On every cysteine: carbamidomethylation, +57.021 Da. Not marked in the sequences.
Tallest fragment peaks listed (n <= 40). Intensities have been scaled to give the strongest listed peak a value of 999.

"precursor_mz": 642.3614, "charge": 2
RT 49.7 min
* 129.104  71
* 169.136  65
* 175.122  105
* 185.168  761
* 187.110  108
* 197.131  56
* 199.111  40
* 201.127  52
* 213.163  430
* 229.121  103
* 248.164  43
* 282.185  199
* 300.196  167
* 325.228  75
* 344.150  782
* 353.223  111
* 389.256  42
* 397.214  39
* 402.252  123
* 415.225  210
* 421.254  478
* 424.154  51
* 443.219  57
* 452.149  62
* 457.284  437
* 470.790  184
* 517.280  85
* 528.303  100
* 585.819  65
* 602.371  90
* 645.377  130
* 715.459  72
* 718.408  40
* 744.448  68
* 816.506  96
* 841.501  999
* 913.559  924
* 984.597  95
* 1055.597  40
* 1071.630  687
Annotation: y1+ at 175.122 | y3+ at 402.252 | y4+ at 517.280 | y5+ at 645.377 | y6+ at 744.448 | y7+ at 841.501 | y7++ at 421.254 | y8++ at 470.790 | y9+ at 1055.597 | y9++ at 528.303 | y10++ at 585.819 | b2+ at 229.121 | b3+ at 344.150 | b4+ at 443.219 | a2+ at 201.127 | a4+ at 415.225 | internal VP-CO at 169.136 | internal VP at 197.131 | internal PVK at 325.228
Proposed peptide: LDDVPVKDINR
Posterior probability: 0.99
Close rivals: -
Calculated monoisotopic mass: 1282.6881 Da
Precursor mass error: +15.7 ppm
Explained intensity: 45%
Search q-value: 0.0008
Source protein: ATP synthase subunit alpha (atpA, A0A1D2K0N9)
Protein positions: 445-455
Neutral mass: 1282.708 Da

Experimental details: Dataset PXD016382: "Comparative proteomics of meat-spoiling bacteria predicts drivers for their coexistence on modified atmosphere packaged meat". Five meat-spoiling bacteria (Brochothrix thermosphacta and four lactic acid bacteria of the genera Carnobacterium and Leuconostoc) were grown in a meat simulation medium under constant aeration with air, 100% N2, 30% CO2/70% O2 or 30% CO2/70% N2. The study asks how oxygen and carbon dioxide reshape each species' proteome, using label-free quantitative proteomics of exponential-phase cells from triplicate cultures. Conditions of this sample: material: bacterial cells; medium: meat simulation medium; time: exponential growth phase. Digestion protease: trypsin. For these measurements the instrument was Q Exactive HF-X and fragmentation was done by HCD.